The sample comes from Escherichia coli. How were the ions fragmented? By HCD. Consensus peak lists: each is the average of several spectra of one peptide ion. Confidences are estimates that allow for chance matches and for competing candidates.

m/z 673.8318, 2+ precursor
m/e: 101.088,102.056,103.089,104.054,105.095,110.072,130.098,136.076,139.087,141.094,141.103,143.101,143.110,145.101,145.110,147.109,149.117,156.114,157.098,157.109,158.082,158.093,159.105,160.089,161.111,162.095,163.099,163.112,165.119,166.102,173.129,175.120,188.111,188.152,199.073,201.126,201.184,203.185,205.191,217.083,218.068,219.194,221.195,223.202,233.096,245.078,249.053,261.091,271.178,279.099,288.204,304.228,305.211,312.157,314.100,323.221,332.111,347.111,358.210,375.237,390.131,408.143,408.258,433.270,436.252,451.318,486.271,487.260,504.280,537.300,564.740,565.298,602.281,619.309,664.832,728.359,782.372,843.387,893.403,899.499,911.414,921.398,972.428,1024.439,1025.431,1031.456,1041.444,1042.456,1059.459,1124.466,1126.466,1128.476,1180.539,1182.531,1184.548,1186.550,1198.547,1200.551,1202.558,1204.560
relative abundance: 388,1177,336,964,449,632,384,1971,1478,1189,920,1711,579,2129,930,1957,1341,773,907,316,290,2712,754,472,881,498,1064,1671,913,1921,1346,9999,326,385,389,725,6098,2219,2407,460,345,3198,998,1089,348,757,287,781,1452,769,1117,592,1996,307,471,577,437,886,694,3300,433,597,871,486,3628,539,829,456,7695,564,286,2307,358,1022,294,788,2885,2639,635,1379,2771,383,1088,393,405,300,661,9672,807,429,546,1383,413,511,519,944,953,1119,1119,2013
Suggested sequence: [iTRAQ8plex]-MEYDESLR - 0.99
Formula: C50[13C]7H91N14[15N]O20S | Theoretical neutral mass: 1345.6491 Da | Explained intensity: 44%
Annotation: Imm-E (102.056), Imm-M (104.054), Imm-Y (136.076), y1-H2O (157.109), y1-NH3 (158.093), y1 (175.120), y2-NH3 (271.178), y2 (288.204), intact tag (305.211), internal DES-H2O (314.100), internal DES (332.111), y3-NH3 (358.210), y3 (375.237), internal EYD-H2O (390.131), internal EYD (408.143), a1 (408.258), b1 (436.252), y4-H2O (486.271), y4 (504.280), a2 (537.300), b2 (565.298), y5-NH3 (602.281), y5 (619.309), precursor-H2O²⁺ (664.832), b3 (728.359), y6 (782.372), b4 (843.387), y7-H2O (893.403), y7 (911.414), b5 (972.428), a6 (1031.456), b6-H2O (1041.444), b6 (1059.459)